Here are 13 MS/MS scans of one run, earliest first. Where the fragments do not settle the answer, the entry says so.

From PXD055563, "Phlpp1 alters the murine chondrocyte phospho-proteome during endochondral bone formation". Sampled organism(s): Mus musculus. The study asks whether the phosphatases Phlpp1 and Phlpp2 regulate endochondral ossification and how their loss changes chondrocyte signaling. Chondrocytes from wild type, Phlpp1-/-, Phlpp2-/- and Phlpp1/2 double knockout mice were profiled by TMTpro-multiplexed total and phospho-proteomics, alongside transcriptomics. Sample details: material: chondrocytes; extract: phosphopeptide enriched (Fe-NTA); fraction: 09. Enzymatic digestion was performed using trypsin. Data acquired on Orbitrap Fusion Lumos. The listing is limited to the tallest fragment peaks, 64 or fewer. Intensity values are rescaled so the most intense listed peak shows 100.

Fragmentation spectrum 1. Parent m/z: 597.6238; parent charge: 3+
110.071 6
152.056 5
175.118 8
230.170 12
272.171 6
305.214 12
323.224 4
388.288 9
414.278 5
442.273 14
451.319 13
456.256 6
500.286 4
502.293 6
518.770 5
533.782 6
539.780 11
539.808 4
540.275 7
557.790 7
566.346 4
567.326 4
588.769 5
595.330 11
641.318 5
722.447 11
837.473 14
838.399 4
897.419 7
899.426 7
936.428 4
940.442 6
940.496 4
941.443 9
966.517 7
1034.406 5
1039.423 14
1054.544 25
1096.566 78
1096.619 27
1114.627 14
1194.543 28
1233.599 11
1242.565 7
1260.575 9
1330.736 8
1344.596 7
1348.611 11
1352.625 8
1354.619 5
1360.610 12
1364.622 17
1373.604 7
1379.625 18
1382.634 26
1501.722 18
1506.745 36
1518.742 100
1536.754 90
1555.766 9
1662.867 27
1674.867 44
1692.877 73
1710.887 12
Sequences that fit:
#1 [TMTpro]-HS[Phospho]SEEDRDK[TMTpro] (70%)
#2 [TMTpro]-HSS[Phospho]EEDRDK[TMTpro] (15%)
The site of the modification is ambiguous.
Peak identities, assuming the first:
451.319 → y(1)
566.346 → y(2)
722.447 → y(3)
837.473 → y(4)
966.517 → y(5)
442.273 → b(1)
1242.565 → b(8)-H3PO4
414.278 → a(1)
110.071 → imm H
305.214 → whole tag

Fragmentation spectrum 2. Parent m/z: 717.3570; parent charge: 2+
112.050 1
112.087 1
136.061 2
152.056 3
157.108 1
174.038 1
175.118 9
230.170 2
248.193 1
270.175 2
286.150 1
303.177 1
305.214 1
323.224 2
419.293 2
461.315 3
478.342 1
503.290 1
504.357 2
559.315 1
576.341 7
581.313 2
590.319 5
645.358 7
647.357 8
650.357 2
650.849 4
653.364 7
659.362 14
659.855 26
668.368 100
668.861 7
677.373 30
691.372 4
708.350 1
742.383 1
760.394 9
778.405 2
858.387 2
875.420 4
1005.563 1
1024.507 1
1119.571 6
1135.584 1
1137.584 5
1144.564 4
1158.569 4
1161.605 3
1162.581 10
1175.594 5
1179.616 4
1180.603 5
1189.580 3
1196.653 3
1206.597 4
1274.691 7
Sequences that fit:
#1 [TMTpro]-RDS[Phospho]TSSLQR (98%)
Peak identities:
175.118 → y(1)
303.177 → y(2)
503.290 → y(4)
590.319 → y(5)
691.372 → y(6)
461.315 → b(1)
576.341 → b(2)
157.108 → y(1)-H2O
286.150 → y(2)-NH3
760.394 → y(7)-H3PO4
875.420 → y(8)-H3PO4
559.315 → b(2)-NH3
645.358 → b(3)-H3PO4
581.313 → b(8)-H3PO4^2
668.368 → prec-H3PO4^2
708.350 → prec-H2O^2
112.087 → imm R-NH3
305.214 → whole tag

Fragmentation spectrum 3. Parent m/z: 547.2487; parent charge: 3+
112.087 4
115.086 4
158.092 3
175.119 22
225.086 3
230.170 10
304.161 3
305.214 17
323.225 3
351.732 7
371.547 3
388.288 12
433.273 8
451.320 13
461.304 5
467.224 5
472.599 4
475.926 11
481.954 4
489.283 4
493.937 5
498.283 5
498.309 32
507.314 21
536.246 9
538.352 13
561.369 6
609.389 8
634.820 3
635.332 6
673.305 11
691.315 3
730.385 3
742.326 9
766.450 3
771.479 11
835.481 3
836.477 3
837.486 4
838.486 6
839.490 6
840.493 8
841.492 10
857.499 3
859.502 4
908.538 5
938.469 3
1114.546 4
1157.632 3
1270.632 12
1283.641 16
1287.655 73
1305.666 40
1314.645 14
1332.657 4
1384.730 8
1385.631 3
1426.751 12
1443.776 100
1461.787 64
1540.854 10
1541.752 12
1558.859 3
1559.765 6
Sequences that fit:
#1 [TMTpro]-QLRS[Phospho]HS[Phospho]YER (90%)
Peak identities:
175.119 → y(1)
304.161 → y(2)
467.224 → y(3)
433.273 → b(1)
351.732 → b(3)^2
158.092 → y(1)-NH3
536.246 → y(4)-H3PO4
673.305 → y(5)-H3PO4
771.479 → b(4)-H3PO4
908.538 → b(5)-H3PO4
112.087 → imm R-NH3
305.214 → whole tag

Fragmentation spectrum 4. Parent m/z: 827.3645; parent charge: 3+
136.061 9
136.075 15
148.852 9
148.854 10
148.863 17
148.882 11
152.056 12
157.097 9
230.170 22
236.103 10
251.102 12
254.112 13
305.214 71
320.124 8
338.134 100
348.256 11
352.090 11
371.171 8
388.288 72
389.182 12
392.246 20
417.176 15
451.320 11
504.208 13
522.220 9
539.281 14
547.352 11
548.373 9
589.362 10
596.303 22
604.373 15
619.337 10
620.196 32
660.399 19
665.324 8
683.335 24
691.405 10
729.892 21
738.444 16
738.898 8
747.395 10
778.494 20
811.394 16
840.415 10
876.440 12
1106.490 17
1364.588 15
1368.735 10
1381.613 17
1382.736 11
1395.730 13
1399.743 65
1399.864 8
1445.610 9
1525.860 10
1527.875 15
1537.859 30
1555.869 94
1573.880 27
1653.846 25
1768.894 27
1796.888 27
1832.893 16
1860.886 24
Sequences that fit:
#1 [TMTpro]-SM[Oxidation]GSQEDDSGNK[TMTpro]PSS[Phospho]YS (50%)
#2 [TMTpro]-SM[Oxidation]GSQEDDSGNK[TMTpro]PS[Phospho]SYS (40%)
#3 [TMTpro]-SM[Oxidation]GSQEDDSGNK[TMTpro]PSSYS[Phospho] (10%)
The site of the modification is ambiguous.
Peak identities, assuming the first:
620.196 → y(5)
392.246 → b(1)
539.281 → b(2)
596.303 → b(3)
683.335 → b(4)
811.394 → b(5)
1860.886 → b(12)
1106.490 → b(15)^2
251.102 → y(2)-H2O
338.134 → y(3)-H3PO4
522.220 → y(5)-H3PO4
619.337 → b(4)-CH4SO
665.324 → b(4)-H2O
747.395 → b(5)-CH4SO
876.440 → b(6)-CH4SO
1364.588 → b(11)-CH4SO
1796.888 → b(12)-CH4SO
1832.893 → a(12)
352.090 → PSS[Phospho] internal
604.373 → GNK[TMTpro] internal
691.405 → SGNK[TMTpro] internal
136.075 → imm Y
305.214 → whole tag

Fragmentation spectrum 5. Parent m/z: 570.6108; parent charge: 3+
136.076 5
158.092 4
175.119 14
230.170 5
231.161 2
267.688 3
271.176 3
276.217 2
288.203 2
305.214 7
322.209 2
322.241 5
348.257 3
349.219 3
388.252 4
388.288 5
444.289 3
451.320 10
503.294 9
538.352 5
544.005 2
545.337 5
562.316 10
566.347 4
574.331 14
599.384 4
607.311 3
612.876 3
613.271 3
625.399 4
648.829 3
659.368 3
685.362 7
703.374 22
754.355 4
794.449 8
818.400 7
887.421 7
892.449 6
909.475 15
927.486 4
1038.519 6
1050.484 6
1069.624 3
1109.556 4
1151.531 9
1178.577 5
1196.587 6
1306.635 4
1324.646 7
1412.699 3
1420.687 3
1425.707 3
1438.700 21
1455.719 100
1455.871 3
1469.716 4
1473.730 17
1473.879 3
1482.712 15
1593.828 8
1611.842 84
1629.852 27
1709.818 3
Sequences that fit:
#1 [TMTpro]-RTYS[Phospho]DEASQLR (99%)
Peak identities:
175.119 → y(1)
288.203 → y(2)
503.294 → y(4)
574.331 → y(5)
703.374 → y(6)
818.400 → y(7)
231.161 → b(1)^2
158.092 → y(1)-NH3
271.176 → y(2)-NH3
685.362 → y(6)-H2O
887.421 → y(8)-H3PO4
1050.484 → y(9)-H3PO4
1151.531 → y(10)-H3PO4
545.337 → b(2)-NH3
794.449 → b(4)-H3PO4
909.475 → b(5)-H3PO4
1038.519 → b(6)-H3PO4
1109.556 → b(7)-H3PO4
1196.587 → b(8)-H3PO4
1324.646 → b(9)-H3PO4
1709.818 → prec
136.076 → imm Y
305.214 → whole tag

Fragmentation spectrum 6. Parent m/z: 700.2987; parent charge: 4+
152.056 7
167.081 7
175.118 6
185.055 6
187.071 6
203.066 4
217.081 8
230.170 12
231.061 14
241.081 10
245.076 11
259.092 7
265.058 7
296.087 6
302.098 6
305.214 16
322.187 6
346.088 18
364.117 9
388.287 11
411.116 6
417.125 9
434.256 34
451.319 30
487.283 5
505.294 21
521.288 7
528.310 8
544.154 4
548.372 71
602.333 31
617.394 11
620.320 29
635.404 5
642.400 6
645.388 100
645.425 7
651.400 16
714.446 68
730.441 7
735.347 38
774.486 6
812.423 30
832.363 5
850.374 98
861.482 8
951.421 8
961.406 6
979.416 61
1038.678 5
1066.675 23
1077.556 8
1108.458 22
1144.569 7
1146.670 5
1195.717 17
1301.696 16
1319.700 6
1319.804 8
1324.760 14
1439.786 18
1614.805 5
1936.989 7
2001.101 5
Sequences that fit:
#1 [TMTpro]-EADDDEEADDDVSEM[Oxidation]PS[Phospho]PK[TMTpro] (99%)
Peak identities:
451.319 → y(1)
548.372 → y(2)
812.423 → y(4)
434.256 → b(1)
505.294 → b(2)
620.320 → b(3)
735.347 → b(4)
850.374 → b(5)
979.416 → b(6)
1108.458 → b(7)
617.394 → y(3)-H3PO4
714.446 → y(4)-H3PO4
861.482 → y(5)-H3PO4
1077.556 → y(7)-H3PO4
487.283 → b(2)-H2O
832.363 → b(5)-H2O
961.406 → b(6)-H2O
951.421 → a(6)
187.071 → AD internal
203.066 → DD-CO internal
217.081 → SE internal
231.061 → DD internal
241.081 → EE-H2O internal
245.076 → DE internal
259.092 → EE internal
265.058 → PS[Phospho] internal
302.098 → ADD internal
346.088 → DDD internal
364.117 → SEM[Oxidation] internal
417.125 → ADDD internal
305.214 → whole tag

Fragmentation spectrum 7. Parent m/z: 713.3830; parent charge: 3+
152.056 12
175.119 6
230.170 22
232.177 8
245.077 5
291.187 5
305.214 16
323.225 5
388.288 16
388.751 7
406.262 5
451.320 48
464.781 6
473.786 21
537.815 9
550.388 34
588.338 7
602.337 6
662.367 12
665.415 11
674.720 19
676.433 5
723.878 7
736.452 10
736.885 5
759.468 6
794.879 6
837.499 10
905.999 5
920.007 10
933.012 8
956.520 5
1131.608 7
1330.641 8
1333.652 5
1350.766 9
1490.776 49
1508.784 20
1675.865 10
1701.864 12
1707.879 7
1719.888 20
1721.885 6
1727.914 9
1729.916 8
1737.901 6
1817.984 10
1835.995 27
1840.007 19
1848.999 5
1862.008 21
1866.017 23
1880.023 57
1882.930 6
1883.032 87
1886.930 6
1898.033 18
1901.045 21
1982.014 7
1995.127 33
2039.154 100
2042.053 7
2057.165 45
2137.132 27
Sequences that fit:
#1 [TMTpro]-TLTRTS[Phospho]QETADVK[TMTpro] (70%)
#2 [TMTpro]-TLTRT[Phospho]SQETADVK[TMTpro] (25%)
The site of the modification is ambiguous.
Peak identities, assuming the first:
451.320 → y(1)
550.388 → y(2)
665.415 → y(3)
736.452 → y(4)
837.499 → y(5)
406.262 → b(1)
388.751 → b(4)^2
794.879 → b(11)^2
759.468 → b(4)-NH3
473.786 → b(6)-H3PO4^2
537.815 → b(7)-H3PO4^2
602.337 → b(8)-H3PO4^2
1490.776 → b(11)-H3PO4
305.214 → whole tag

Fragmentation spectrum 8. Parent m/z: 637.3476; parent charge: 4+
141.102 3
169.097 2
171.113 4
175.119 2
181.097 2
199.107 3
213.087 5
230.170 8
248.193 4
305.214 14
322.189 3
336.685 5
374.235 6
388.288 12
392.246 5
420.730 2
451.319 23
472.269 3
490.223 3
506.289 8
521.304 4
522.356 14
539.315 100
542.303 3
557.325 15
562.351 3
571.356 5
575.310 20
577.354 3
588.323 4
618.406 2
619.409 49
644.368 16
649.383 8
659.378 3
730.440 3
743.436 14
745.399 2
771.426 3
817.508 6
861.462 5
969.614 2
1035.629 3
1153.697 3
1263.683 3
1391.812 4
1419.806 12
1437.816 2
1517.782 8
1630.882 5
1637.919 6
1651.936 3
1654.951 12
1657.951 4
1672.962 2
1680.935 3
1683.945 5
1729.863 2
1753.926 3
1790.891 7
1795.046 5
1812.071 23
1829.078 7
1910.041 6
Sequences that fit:
#1 [TMTpro]-SNS[Phospho]PVSEK[TMTpro]PDPTPAK[TMTpro] (99%)
Peak identities:
451.319 → y(1)
522.356 → y(2)
619.409 → y(3)
817.508 → y(5)
392.246 → b(1)
506.289 → b(2)
1517.782 → b(8)
1729.863 → b(10)
575.310 → b(3)-H3PO4
771.426 → b(5)-H3PO4
1419.806 → b(8)-H3PO4
649.383 → SEK[TMTpro] internal
305.214 → whole tag

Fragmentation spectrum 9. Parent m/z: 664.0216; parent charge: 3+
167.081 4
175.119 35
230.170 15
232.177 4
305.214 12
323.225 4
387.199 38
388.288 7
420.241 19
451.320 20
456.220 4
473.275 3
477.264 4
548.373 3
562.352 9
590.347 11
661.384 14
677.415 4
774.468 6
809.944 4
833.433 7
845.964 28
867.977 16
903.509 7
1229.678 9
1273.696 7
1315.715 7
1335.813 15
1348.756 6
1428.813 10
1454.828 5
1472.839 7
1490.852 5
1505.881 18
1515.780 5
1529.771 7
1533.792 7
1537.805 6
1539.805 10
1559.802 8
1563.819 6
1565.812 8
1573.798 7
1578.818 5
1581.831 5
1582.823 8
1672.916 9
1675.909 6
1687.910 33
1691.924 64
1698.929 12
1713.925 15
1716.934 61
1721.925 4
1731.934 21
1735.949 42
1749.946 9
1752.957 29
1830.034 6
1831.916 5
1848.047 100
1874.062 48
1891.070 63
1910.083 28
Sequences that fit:
#1 [TMTpro]-DGLALEK[TMTpro]TS[Phospho]PDR (98%)
Peak identities:
175.119 → y(1)
387.199 → y(3)
420.241 → b(1)
477.264 → b(2)
590.347 → b(3)
661.384 → b(4)
774.468 → b(5)
903.509 → b(6)
1335.813 → b(7)
456.220 → y(4)-H3PO4
1472.839 → y(11)-H3PO4
1505.881 → b(9)-H3PO4
562.352 → a(3)
305.214 → whole tag

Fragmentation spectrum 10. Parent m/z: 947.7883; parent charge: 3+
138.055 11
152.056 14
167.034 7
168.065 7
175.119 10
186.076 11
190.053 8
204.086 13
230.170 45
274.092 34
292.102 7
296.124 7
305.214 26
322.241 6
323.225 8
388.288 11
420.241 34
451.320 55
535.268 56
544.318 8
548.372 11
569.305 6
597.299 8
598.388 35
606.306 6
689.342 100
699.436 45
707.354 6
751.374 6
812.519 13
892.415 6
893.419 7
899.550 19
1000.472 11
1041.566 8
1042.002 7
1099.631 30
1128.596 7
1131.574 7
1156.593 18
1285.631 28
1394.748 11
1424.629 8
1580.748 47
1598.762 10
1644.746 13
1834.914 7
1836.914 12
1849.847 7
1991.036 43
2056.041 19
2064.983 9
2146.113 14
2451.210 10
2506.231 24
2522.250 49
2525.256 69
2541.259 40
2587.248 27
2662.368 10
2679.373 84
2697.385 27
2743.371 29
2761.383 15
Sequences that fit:
#1 [TMTpro]-DDAT[Phospho]PVRDEPM[Oxidation]DAESITFK[TMTpro] (99%)
Peak identities:
451.320 → y(1)
598.388 → y(2)
699.436 → y(3)
812.519 → y(4)
899.550 → y(5)
1099.631 → y(7)
420.241 → b(1)
535.268 → b(2)
606.306 → b(3)
1394.748 → y(10)-CH4SO
1991.036 → y(15)-CH4SO
689.342 → b(4)-H3PO4
1041.566 → b(7)-H3PO4
1156.593 → b(8)-H3PO4
1285.631 → b(9)-H3PO4
1644.746 → b(12)-H3PO4
597.299 → PVRDE internal
305.214 → whole tag

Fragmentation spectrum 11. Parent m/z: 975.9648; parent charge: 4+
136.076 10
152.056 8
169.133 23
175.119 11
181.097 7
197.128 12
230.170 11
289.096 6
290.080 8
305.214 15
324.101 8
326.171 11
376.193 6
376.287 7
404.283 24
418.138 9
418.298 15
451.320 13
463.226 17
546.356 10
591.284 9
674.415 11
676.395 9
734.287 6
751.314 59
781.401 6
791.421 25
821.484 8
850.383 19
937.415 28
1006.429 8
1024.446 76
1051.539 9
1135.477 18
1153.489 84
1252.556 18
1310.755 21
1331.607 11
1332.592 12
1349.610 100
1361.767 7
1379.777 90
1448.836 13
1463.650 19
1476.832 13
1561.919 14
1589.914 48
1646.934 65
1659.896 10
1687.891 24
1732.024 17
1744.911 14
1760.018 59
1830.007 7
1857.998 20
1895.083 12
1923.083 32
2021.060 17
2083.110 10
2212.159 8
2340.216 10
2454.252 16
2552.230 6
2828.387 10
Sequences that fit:
#1 [TMTpro]-VSGQDSK[TMTpro]S[Phospho]PLGLYC[Carbamidomethyl]EQNPVESSVC[Carbamidomethyl]QSNSR (95%)
Peak identities:
175.119 → y(1)
376.193 → y(3)
463.226 → y(4)
591.284 → y(5)
751.314 → y(6)
850.383 → y(7)
937.415 → y(8)
1024.446 → y(9)
1153.489 → y(10)
1252.556 → y(11)
1349.610 → y(12)
1463.650 → y(13)
404.283 → b(1)
676.395 → b(4)
791.421 → b(5)
1310.755 → b(7)
1687.891 → b(10)
1744.911 → b(11)
1857.998 → b(12)
2021.060 → b(13)
2552.230 → b(17)
734.287 → y(6)-NH3
1006.429 → y(9)-H2O
1135.477 → y(10)-H2O
1331.607 → y(12)-H2O
1332.592 → y(12)-NH3
1379.777 → b(8)-H3PO4
1476.832 → b(9)-H3PO4
1589.914 → b(10)-H3PO4
1646.934 → b(11)-H3PO4
1760.018 → b(12)-H3PO4
1923.083 → b(13)-H3PO4
2083.110 → b(14)-H3PO4
2212.159 → b(15)-H3PO4
2340.216 → b(16)-H3PO4
2454.252 → b(17)-H3PO4
376.287 → a(1)
1659.896 → a(10)
1830.007 → a(12)
169.133 → PV-CO internal
197.128 → PV internal
289.096 → C[Carbamidomethyl]Q internal
290.080 → C[Carbamidomethyl]E internal
324.101 → YC[Carbamidomethyl] internal
326.171 → PVE internal
418.138 → C[Carbamidomethyl]EQ internal
136.076 → imm Y
305.214 → whole tag

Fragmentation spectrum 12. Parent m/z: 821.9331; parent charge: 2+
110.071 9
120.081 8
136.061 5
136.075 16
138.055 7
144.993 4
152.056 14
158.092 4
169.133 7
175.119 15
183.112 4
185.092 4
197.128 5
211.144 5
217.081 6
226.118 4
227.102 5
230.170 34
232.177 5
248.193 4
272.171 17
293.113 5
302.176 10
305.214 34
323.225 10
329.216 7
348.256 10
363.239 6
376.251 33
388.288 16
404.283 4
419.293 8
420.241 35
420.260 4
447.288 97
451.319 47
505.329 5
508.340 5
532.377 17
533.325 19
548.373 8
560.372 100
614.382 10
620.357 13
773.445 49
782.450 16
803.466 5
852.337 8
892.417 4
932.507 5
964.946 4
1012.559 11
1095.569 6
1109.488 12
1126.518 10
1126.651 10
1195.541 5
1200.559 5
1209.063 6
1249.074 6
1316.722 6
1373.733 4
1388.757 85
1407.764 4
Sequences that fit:
#1 [TMTpro]-DISLS[Phospho]EYK[TMTpro] (98%)
Peak identities:
451.319 → y(1)
614.382 → y(2)
420.241 → b(1)
533.325 → b(2)
620.357 → b(3)
892.417 → y(4)-H2O
1012.559 → y(6)-H3PO4
505.329 → a(2)
136.075 → imm Y
305.214 → whole tag

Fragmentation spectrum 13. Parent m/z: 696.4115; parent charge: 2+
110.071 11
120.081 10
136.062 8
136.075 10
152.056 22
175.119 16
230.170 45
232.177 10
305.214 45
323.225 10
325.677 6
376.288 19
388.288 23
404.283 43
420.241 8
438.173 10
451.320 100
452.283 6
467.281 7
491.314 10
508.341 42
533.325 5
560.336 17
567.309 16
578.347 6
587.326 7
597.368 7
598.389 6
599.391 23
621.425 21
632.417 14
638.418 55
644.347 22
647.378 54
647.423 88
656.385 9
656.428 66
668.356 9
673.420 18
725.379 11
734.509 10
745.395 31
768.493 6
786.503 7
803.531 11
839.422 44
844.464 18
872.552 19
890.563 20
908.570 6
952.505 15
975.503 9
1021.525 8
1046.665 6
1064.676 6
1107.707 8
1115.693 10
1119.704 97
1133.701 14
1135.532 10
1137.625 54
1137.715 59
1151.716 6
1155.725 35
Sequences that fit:
#1 [TMTpro]-VSS[Phospho]LLGK[TMTpro] (90%)
#2 [TMTpro]-VSS[Phospho]ILGK[TMTpro] (5%)
The I/L forms fit the peaks equally well.
Peak identities, assuming the first:
451.320 → y(1)
508.341 → y(2)
621.425 → y(3)
734.509 → y(4)
404.283 → b(1)
491.314 → b(2)
803.531 → y(5)-H3PO4
890.563 → y(6)-H3PO4
560.336 → b(3)-H3PO4
673.420 → b(4)-H3PO4
786.503 → b(5)-H3PO4
376.288 → a(1)
647.423 → prec-H3PO4^2
305.214 → whole tag